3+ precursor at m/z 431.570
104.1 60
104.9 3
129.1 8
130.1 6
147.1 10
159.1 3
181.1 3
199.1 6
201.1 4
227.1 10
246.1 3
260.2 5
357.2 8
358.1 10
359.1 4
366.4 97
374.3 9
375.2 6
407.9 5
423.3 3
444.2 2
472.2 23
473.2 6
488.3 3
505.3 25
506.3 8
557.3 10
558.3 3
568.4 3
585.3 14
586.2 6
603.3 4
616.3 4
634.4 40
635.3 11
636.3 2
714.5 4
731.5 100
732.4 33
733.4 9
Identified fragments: 147.1: y1, 260.2: y2, 374.3: y3, 603.3: y5, 129.1: y1-H2O, 357.2: y3-NH3, 585.3: y5-H2O, 586.2: y5-H2O M+1
Top hit: ELQRYTQNLK
Posterior probability: 90%
Chemical formula: C56H93N17O18 | Matched intensity: 11% | Stretches of unproven order: E1-Y5, T6-Q7

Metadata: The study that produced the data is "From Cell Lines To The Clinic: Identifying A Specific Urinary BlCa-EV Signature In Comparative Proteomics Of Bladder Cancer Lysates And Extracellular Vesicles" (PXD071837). Sample species: Homo sapiens. Proteomic comparison of cell lysates and matched extracellular vesicles from six human bladder cancer cell lines spanning the disease spectrum, aiming to define a bladder-cancer EV signature that was then tested in urinary EVs from patients and healthy controls. This deposit holds 8 label-free runs of the cell lines only, with UM-UC-3 in three replicates. The digest was prepared with trypsin. Instrument used: Orbitrap Eclipse. Fragmentation used: HCD. Fragments were measured at unit resolution, so match them within 0.5 m/z.